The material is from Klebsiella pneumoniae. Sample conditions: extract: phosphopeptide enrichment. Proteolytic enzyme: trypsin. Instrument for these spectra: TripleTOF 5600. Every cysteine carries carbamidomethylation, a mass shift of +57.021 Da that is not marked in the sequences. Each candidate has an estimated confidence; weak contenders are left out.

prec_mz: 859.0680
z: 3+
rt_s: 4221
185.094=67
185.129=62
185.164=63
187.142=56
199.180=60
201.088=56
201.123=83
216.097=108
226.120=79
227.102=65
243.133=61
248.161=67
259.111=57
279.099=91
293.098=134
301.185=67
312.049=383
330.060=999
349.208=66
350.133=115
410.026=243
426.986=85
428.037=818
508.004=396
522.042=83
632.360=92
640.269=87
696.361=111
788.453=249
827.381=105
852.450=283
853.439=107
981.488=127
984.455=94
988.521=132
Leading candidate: NTQTGNWQAYDMIAEGVSM[Oxidation]ITTK, probability 90%
PTMs: oxidation on M19; Elemental formula: C109H171N29O39S2; Precursor mass error: +3.5 ppm; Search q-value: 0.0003
Peak annotations:
m/z 248.161: y(2)+
m/z 349.208: y(3)+
m/z 696.361: y(6)+
m/z 852.450: y(8)+
m/z 981.488: y(9)+
m/z 216.097: b(2)+
m/z 632.360: y(6)-CH4SO+
m/z 788.453: y(8)-CH4SO+